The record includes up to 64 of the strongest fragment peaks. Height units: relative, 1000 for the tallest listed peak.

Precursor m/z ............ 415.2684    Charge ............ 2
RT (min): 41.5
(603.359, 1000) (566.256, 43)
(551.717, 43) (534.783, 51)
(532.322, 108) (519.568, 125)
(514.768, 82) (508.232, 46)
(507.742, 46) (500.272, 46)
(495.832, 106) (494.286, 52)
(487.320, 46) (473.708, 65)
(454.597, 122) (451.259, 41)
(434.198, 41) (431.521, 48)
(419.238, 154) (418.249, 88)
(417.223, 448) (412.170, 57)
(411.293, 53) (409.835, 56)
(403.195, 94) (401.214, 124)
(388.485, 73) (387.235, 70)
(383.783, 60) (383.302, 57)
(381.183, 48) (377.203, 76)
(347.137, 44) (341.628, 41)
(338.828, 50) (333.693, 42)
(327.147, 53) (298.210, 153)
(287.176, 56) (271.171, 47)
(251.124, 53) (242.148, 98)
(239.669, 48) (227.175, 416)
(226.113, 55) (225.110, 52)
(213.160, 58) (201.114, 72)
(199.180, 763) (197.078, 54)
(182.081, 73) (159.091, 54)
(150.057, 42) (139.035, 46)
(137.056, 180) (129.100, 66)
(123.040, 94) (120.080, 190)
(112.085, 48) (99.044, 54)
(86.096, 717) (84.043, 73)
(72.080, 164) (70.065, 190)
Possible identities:
1. LIALPFR (favoured)
Labelled peaks:
* 70.065 = immonium P
* 86.096 = immonium L/I
* 112.085 = immonium R-NH3
* 120.080 = immonium F
* 199.180 = a2
* 227.175 = b2
* 298.210 = b3
* 383.302 = a4
* 411.293 = b4
* 419.238 = y3
* 532.322 = y4
* 603.359 = y5

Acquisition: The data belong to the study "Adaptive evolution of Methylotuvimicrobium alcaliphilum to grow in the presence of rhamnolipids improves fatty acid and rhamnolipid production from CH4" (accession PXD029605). The sample was taken from Methylotuvimicrobium alcaliphilum 20Z. Sample conditions: material: cells; medium: Pi medium with methane. Proteolysis: trypsin. These spectra were measured on 6550 iFunnel Q-TOF LC/MS.